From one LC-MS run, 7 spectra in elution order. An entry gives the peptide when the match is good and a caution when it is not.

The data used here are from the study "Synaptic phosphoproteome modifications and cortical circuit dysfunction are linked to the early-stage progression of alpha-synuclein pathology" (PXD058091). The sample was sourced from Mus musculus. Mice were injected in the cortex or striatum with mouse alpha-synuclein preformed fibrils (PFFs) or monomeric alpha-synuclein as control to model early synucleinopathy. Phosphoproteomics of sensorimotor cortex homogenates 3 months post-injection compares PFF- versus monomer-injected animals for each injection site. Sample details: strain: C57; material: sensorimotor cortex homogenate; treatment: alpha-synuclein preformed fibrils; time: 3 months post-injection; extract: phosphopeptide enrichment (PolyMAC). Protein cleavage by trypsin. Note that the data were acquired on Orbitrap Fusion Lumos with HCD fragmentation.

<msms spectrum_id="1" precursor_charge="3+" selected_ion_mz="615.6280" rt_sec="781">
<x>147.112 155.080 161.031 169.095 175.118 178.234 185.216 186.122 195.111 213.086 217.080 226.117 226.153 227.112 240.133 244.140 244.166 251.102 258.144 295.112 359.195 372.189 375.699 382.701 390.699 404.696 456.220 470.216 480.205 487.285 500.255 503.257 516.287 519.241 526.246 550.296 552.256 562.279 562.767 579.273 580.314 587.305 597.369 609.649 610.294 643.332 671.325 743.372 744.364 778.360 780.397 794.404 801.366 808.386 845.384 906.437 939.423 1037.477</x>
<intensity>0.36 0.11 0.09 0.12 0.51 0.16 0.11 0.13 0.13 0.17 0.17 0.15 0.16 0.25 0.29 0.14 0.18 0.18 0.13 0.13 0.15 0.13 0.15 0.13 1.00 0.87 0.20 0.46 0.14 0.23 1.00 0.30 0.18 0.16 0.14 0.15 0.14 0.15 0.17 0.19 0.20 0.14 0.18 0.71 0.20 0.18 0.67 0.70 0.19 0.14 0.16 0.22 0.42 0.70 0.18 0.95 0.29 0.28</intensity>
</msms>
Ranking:
1. SRPGLC[Carbamidomethyl]HMYKDSHTR [very strong]
Source protein: Isoform 4 of Myelin basic protein (Mbp, P04370-4)
Fragment matches:
mz,ion
155.08,PG internal
175.12,y1+
227.11,b2-NH3+
244.14,b2+
372.19,y6++
404.70,b7++
470.22,b8++
500.26,y4+
519.24,y8++
643.33,a6+
671.33,b6+
743.37,y6+
801.37,y13++
808.39,b7+
906.44,y7+
939.42,b8+
1037.48,y8+

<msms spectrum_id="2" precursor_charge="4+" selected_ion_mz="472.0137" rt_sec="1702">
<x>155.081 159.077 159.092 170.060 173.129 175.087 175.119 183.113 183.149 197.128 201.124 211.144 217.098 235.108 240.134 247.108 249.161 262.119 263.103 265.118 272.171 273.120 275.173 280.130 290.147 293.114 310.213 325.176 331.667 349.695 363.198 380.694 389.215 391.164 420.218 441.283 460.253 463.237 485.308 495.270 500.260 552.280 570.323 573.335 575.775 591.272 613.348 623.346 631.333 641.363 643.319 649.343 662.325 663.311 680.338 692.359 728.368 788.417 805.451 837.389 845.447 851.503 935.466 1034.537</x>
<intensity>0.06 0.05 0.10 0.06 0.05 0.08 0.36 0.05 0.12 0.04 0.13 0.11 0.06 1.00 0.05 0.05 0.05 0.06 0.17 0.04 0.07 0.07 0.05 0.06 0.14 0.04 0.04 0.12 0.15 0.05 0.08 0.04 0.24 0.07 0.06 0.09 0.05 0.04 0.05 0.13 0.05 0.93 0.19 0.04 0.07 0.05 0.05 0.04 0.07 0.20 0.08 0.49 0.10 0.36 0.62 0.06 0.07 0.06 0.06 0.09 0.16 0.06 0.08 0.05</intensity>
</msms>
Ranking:
1. KAGLAEAPLVTGQPGPGHGK [strong]
Source protein: Phosphatidylinositol 4-phosphate 5-kinase type-1 gamma (Pip5k1c, O70161)
Fragment matches:
mz,ion
183.11,b2-NH3+
240.13,b3-NH3+
310.21,PLV internal
325.18,y7++
380.69,y8-NH3++
441.28,b5+
495.27,y5+
552.28,y6+
570.32,b6+
623.35,b7-H2O+
641.36,b7+
649.34,y7+
851.50,b9+
935.47,y10+
1034.54,y11+

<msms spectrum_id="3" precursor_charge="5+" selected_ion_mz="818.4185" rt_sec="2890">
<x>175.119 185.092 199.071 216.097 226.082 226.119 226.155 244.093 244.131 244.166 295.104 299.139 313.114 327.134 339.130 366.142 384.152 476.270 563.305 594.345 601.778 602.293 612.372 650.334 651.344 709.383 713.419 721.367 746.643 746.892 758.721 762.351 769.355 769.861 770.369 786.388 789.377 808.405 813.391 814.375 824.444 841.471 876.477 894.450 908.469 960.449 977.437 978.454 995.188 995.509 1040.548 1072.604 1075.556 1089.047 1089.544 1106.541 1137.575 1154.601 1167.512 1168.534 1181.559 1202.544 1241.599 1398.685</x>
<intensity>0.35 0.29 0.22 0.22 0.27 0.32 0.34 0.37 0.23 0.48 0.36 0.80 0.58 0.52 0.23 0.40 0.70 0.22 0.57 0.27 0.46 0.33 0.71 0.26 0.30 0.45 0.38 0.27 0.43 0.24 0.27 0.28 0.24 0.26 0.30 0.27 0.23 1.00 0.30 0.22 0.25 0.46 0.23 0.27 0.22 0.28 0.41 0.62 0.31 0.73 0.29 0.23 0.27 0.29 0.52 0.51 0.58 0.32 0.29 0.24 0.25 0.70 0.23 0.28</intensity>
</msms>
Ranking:
1. KDVNDTASFKPPEVASKPPGASLAGPKPVPQSQFSEHDK [strong]
Source protein: Tight junction protein 1 (Tjp1, P39447)
Fragment matches:
mz,ion
216.10,GAS internal
226.12,b2-H2O+
244.13,b2+
299.14,y5-H2O++
601.78,y10++
602.29,b11++
651.34,y18+++
758.72,y22+++
762.35,y6+
960.45,b9-H2O+
977.44,y8+
978.45,b9+
995.19,b30+++
1089.05,y21++
1089.54,y21++ iso1
1106.54,b10+
1137.58,y22++
1202.54,y10+
1398.69,y12+

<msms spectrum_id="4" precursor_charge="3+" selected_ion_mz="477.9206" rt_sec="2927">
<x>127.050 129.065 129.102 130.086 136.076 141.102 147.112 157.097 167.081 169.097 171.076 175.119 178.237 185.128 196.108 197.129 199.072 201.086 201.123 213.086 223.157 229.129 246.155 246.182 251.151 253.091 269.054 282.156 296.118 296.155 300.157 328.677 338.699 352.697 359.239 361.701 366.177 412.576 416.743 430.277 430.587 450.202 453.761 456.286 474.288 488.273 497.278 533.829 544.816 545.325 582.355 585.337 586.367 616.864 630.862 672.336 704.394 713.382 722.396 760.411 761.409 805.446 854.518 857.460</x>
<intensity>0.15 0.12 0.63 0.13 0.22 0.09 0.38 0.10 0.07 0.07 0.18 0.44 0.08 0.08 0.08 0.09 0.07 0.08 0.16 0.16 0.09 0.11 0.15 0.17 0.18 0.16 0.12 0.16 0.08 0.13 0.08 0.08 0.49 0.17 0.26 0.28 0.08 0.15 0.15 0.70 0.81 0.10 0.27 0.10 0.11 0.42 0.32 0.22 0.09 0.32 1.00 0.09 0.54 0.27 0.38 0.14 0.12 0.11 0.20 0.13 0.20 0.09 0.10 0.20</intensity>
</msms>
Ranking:
1. TS[Phospho]PGRGPLGVALAR [strong]
Source protein: Inactive phospholipase C-like protein 2 (Plcl2, Q8K394)
Fragment matches:
mz,ion
171.08,b2-H3PO4+
175.12,y1+
229.13,y2-NH3+
246.16,y2+
269.05,b2+
359.24,y3+
430.28,y4+
488.27,b11-H3PO4++
533.83,y11++
544.82,b12-H3PO4++
582.36,y12++
586.37,y6+
616.86,y13-H3PO4++

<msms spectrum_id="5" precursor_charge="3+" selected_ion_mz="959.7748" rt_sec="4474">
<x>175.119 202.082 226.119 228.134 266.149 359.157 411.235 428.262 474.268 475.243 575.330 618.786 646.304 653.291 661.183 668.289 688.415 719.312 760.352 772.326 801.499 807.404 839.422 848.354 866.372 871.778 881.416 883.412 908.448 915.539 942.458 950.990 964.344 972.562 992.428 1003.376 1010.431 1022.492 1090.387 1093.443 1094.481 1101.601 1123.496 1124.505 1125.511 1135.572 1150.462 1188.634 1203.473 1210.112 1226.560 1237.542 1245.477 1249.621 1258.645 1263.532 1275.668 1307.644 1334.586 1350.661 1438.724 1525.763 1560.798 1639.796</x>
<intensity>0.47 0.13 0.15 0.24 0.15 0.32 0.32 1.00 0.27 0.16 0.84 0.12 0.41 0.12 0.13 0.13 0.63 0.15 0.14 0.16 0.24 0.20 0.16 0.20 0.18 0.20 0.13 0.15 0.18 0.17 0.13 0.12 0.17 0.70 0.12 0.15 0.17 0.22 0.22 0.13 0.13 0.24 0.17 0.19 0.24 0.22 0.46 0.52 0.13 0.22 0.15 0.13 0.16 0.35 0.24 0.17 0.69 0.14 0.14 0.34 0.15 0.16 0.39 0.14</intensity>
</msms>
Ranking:
1. QPS[Phospho]RESTDGSINSYSSEGNLIFPGVR [very weak]
2. QPSRES[Phospho]TDGSINSYSSEGNLIFPGVR [very weak]
3. QPSRESTDGS[Phospho]INSYSSEGNLIFPGVR [very weak]
4. QPSREST[Phospho]DGSINSYSSEGNLIFPGVR [very weak]
Source protein: Regulating synaptic membrane exocytosis protein 1 (Rims1, Q99NE5)
Fragment matches, assuming the first:
mz,ion
175.12,y1+
202.08,NS internal
226.12,b2+
228.13,IN internal
411.24,y4-NH3+
428.26,y4+
575.33,y5+
688.42,y6+
801.50,y7+
915.54,y8+
964.34,b8-NH3+
972.56,y9+
1101.60,y10+
1188.63,y11+
1258.65,y12-NH3+
1275.67,y12+
1438.72,y13+
1525.76,y14+
1639.80,y15+

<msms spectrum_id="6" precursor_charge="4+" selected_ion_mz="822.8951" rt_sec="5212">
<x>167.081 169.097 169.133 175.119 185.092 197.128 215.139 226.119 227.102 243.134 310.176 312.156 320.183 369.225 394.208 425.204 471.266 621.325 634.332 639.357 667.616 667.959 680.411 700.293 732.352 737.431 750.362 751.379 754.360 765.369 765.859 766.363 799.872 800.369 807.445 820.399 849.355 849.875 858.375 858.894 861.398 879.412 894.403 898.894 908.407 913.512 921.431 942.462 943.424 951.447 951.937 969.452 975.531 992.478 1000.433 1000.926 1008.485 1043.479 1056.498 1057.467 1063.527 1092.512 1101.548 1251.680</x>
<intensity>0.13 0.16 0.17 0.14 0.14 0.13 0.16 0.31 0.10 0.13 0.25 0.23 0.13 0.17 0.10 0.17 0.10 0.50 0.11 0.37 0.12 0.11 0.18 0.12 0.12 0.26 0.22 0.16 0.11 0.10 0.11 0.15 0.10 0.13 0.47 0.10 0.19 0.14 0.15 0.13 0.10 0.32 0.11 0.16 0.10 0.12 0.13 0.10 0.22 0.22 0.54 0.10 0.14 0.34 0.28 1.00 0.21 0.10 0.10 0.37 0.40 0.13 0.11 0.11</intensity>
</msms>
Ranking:
1. VTQREHS[Phospho]NEHVTESVADLLALEEPVDYK [weak]
2. VTQREHSNEHVT[Phospho]ESVADLLALEEPVDYK [very weak]
3. VTQREHSNEHVTES[Phospho]VADLLALEEPVDYK [very weak]
Source protein: Sodium-dependent neutral amino acid transporter SLC6A17 (Slc6a17, Q8BJI1)
Fragment matches, assuming the first:
mz,ion
310.18,y2+
312.16,b3-NH3+
425.20,y3+
621.33,y5+
732.35,y6-H2O+
750.36,y6+
751.38,b6+
765.37,b13-H3PO4++
766.36,b20+++
820.40,b7-H3PO4+
849.36,b14-NH3++
861.40,y7-H2O+
879.41,y7+
898.89,b15-NH3++
951.45,b17-H3PO4++
992.48,y8+
1000.43,b17++
1063.53,y9+

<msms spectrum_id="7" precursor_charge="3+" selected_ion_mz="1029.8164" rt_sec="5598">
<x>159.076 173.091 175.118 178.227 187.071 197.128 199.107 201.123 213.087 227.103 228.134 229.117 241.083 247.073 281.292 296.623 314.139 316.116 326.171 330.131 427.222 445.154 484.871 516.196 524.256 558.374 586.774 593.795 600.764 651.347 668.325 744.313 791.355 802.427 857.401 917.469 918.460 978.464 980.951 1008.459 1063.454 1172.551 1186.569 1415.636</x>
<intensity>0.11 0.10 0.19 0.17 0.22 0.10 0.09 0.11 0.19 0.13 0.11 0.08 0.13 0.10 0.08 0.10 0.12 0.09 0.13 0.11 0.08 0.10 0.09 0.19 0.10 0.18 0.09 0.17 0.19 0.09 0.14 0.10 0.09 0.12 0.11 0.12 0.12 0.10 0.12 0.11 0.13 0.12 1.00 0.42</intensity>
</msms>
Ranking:
1. DAEEALDIFETPDLIGGDPGDDEDLAAKR [strong]
Source protein: Voltage-gated potassium channel KCNC2 (Kcnc2, Q14B80)
Fragment matches:
mz,ion
159.08,a2+
175.12,y1+
187.07,b2+
199.11,TP internal
201.12,LD-CO internal
213.09,PD internal
228.13,IGG internal
229.12,LD internal
316.12,b3+
326.17,PDL internal
330.13,AEE internal
427.22,TPDL internal
445.15,b4+
516.20,b5+
558.37,y5+
593.80,y11++
744.31,b7+
802.43,y7+
857.40,b8+
917.47,y8+
918.46,y18-H2O++
1172.55,y22++
1186.57,y11+
1415.64,y14+